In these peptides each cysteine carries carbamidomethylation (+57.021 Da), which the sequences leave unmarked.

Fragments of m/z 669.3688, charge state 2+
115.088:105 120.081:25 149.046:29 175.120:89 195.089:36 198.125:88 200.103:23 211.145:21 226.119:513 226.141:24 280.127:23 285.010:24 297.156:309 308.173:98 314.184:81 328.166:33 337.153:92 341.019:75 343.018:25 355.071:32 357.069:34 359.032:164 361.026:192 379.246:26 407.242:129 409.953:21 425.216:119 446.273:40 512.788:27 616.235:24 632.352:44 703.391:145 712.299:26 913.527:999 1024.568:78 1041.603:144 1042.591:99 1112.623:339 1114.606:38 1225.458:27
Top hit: PQAQPIAWASLR, probability 0.99
Modifications: none; Calculated monoisotopic mass: 1336.7252 Da; Precursor error: -1.6 ppm; From protein: Zinc finger protein SNAI1 (SNAI1, O95863); Protein positions: 67-78; Species: Homo sapiens
Peak assignments: 175.12 -> y1, 446.27 -> y4, 632.35 -> y5, 703.39 -> y6, 913.53 -> y8, 1112.62 -> y10, 226.12 -> b2, 297.16 -> b3, 425.22 -> b4, 1024.57 -> y9-NH3, 512.79 -> y9-NH3++, 280.13 -> b3-NH3, 198.13 -> a2, 200.10 -> int QA, 211.15 -> int PI

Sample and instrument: Sample source (organism): Homo sapiens. The fragments were produced by HCD.